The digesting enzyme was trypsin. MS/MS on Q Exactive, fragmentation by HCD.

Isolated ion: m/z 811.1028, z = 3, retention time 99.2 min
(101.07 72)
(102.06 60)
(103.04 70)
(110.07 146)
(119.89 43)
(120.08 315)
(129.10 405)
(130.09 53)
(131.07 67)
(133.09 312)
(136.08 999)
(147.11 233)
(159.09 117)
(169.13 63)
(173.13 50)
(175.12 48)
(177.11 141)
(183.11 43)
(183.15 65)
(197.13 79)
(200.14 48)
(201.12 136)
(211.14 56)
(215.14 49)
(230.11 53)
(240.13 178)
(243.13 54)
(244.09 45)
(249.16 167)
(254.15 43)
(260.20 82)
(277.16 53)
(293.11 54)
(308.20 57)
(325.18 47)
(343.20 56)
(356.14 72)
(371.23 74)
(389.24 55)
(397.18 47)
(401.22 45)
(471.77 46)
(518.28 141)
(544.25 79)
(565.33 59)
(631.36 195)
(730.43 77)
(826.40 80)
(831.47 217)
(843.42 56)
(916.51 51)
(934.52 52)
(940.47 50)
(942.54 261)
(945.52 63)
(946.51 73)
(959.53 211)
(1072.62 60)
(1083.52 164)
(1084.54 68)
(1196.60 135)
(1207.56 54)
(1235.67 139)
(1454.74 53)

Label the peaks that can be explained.
y_1 147.11
y_2 260.20
y_3 389.24
y_4 518.28
y_5 631.36
y_6 730.43
y_7 831.47
y_8 959.53
y_9 1072.62
y_10 1235.67
b_5 565.33
b_9 1083.52
b_10 1196.60
y_1-H2O 129.10
y_1-NH3 130.09
y_3-H2O 371.23
b_2-H2O 240.13
b_12-H2O 1454.74
a_1 102.06
TV-CO internal 173.13
TV-H2O internal 183.11
PL-CO internal 183.15
TV internal 201.12
PL internal 211.14
LE-CO internal 215.14
QT internal 230.11
LE internal 243.13
YI-CO internal 249.16
YI internal 277.16
EY internal 293.11
PPL internal 308.20
LQT-H2O internal 325.18
LQT internal 343.20
PEE internal 356.14
imm. Q 101.07
imm. Y 136.08

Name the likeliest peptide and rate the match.
* EKPPLPEEYIYLQTVLEELK, 99%